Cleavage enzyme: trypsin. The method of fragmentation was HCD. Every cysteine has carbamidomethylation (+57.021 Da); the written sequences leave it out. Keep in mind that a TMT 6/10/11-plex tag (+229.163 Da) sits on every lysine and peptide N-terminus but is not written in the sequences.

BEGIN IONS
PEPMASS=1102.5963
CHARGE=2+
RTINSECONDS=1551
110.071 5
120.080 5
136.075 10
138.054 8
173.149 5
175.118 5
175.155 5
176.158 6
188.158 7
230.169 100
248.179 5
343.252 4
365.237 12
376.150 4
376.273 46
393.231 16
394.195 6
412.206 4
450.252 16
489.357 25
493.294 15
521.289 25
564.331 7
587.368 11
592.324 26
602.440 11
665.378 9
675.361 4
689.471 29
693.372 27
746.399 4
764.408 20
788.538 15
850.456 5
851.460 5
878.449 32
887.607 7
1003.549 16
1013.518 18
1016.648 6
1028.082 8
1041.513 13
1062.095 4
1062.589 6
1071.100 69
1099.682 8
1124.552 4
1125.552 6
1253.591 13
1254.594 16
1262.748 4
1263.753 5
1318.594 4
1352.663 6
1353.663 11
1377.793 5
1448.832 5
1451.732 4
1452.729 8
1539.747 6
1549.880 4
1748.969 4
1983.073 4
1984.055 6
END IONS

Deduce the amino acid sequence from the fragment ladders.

The precursor ion (m/z 1102.5963, charge 2+) has a neutral mass of 2203.178 Da.

y series from the C-terminal end, starting value H2O + H+ (19.018):
y1 376.273: +357.255 = K(+229.16)
y2 489.357: +113.084 = L/I
y3 602.440: +113.083 = L/I
y4 689.471: +87.031 = S
y5 788.538: +99.067 = V
y6 887.607: +99.069 = V
y7 1016.648: +129.041 = E
MH+ exceeds the last y ion by 1187.54, corresponding to a gap, not read here

Reading from the N-terminal end, the b series starts at a proton (1.007):
b1 393.231: +392.224 = Y with the terminal +229.16
b2 450.252: +57.021 = G
b3 521.289: +71.037 = A
b4 592.324: +71.035 = A
b5 693.372: +101.048 = T
b6 764.408: +71.036 = A
b7 878.449: +114.041 = N
b8 1041.513: +163.064 = Y

b 1041.513 plus y 1016.648 differs from the neutral mass plus two protons by 147.03 = M(+15.99)

The matched peptide is YGAATANYM[+15.9949]EVVSLLK, calculated mass 2203.196 Da. The ladders do not distinguish L from I.

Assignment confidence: 99%
Peak assignments: 230.169 is whole tag, 376.273 is y1, 878.449 is b7, 689.471 is y4, 693.372 is b5, 592.324 is b4, 521.289 is b3, 489.357 is y2, 764.408 is b6, 1013.518 is a8, 1254.594 is b10-CH4SO 13C, 393.231 is b1, 450.252 is b2, 788.538 is y5, 493.294 is a3, 1041.513 is b8, 1253.591 is b10-CH4SO, 365.237 is a1, 602.440 is y3, 136.075 is immonium Y, 665.378 is a5, 1099.682 is y8-CH4SO, 887.607 is y6, 564.331 is a4, 1352.663 is b11-CH4SO, 1016.648 is y7, 1125.552 is b9-CH4SO 13C, 1263.753 is y9-CH4SO 13C, 850.456 is a7, 1451.732 is b12-CH4SO, 1124.552 is b9-CH4SO, 1262.748 is y9-CH4SO, 746.399 is b6-H2O, 376.150 is int. M[+15.9949]EV, 675.361 is b5-H2O